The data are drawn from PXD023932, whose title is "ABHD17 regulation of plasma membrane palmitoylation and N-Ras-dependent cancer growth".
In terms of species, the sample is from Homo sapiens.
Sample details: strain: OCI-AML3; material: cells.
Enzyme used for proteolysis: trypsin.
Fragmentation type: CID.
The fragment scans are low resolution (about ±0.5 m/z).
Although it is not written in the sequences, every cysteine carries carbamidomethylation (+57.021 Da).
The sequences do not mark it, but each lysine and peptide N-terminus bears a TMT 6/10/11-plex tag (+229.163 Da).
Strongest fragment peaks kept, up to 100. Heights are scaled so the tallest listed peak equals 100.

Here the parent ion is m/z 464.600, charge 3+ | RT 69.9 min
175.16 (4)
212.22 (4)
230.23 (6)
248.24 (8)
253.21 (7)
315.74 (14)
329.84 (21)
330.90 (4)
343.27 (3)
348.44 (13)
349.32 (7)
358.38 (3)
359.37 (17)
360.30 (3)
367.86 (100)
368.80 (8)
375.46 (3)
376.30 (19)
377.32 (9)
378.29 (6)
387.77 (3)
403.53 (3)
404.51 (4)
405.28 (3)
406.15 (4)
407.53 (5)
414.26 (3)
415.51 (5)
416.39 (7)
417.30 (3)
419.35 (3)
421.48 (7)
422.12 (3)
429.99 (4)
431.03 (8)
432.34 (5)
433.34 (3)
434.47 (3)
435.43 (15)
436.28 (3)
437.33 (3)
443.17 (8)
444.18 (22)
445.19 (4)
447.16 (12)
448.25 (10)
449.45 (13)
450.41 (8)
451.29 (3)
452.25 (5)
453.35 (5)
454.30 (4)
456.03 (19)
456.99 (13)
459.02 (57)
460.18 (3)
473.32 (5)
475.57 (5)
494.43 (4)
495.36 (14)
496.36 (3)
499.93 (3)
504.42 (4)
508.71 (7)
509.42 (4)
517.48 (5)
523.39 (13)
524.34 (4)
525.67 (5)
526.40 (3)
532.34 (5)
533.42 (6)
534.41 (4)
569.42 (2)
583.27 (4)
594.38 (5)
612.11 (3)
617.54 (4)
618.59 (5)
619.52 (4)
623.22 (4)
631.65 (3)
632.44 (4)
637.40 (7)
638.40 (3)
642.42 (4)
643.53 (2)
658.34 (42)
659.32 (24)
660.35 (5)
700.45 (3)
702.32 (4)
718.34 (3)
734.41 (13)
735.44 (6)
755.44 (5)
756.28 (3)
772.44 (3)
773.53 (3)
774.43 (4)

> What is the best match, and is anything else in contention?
{"HQYPNFK": "98%"}

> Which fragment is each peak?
[(329.84, "b3++"), (367.86, "y4++"), (376.30, "y1"), (435.43, "b5++"), (449.45, "y5++"), (459.02, "precursor-H2O+++"), (495.36, "b2"), (496.36, "b2 iso1"), (523.39, "y2"), (524.34, "y2 iso1"), (637.40, "y3"), (638.40, "y3 iso1"), (658.34, "b3"), (734.41, "y4"), (735.44, "y4 iso1"), (755.44, "b4"), (756.28, "b4 iso1")]

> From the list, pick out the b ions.
b2, b3, b4 and b5.

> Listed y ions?
y1, y2, y3, y4 and y5.

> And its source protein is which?
Opioid growth factor receptor-like protein 1 (OGFRL1, Q5TC84), residues 104 to 110; the same sequence is also encoded elsewhere (other genes: 1).